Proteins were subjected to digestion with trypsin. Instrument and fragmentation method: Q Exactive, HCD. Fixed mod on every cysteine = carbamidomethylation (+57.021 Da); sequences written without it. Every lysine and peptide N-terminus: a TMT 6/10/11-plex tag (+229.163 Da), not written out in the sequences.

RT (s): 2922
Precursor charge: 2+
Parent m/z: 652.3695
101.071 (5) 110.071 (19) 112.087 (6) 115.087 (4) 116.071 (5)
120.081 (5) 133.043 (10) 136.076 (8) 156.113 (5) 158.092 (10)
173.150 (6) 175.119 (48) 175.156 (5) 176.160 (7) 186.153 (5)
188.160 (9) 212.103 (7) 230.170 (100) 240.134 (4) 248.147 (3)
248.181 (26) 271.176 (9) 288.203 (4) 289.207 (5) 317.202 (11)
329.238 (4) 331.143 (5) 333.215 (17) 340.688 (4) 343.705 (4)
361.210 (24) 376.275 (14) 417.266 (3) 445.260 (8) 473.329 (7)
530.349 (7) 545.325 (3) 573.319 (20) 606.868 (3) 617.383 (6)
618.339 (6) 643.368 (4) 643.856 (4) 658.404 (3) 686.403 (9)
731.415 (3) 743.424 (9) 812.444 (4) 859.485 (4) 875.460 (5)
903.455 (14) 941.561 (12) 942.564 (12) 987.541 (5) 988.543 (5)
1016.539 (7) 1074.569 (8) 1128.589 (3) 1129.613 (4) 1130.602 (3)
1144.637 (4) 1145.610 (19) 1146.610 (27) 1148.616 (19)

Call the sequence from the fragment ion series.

Since the precursor at m/z 652.3695 has charge 2+, its neutral mass is 1302.724 Da.

Here is the y series, read from the C-terminus and starting from water plus a proton (19.018):
y1 175.119: +156.101 = R
y2 288.203: +113.084 = L/I
y? 618.339: +330.136 = an unassigned stretch
y? 859.485: +241.146 = a gap (could be L/I + Q, in either order)
y? 987.541: +128.056 = Q
MH+ exceeds the last y ion by 316.19, corresponding to S with the terminal +229.16

b series, N-terminal residue first, counted from a proton (1.007):
b1 317.202: +316.195 = S with the terminal +229.16
b2 445.260: +128.058 = Q
b3 573.319: +128.059 = Q
b4 686.403: +113.084 = L/I
b5 743.424: +57.021 = G
b6 903.455: +160.031 = C(+57.02)
b7 1016.539: +113.084 = L/I
b8 1129.613: +113.074 = L/I
From the final b ion to the whole peptide (MH+ minus water): 156.11 = R

We match the spectrum to SQQIGCLLR, calculated mass 1302.728 Da. Note that the steps do not separate L from I.

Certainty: 0.99
Ions assigned:
101.071	immonium Q
112.087	immonium R-NH3
133.043	immonium C(cam)
158.092	y1-NH3
175.119	y1
230.170	intact tag
271.176	y2-NH3
288.203	y2
289.207	a1
317.202	b1
331.143	internal-IGC
417.266	a2
445.260	b2
545.325	a3
573.319	b3
618.339	y5
643.368	precursor-H2O^2
643.856	precursor-NH3^2
658.404	a4
686.403	b4
743.424	b5
859.485	y7
875.460	a6
903.455	b6
987.541	y8
988.543	a7
1016.539	b7
1129.613	b8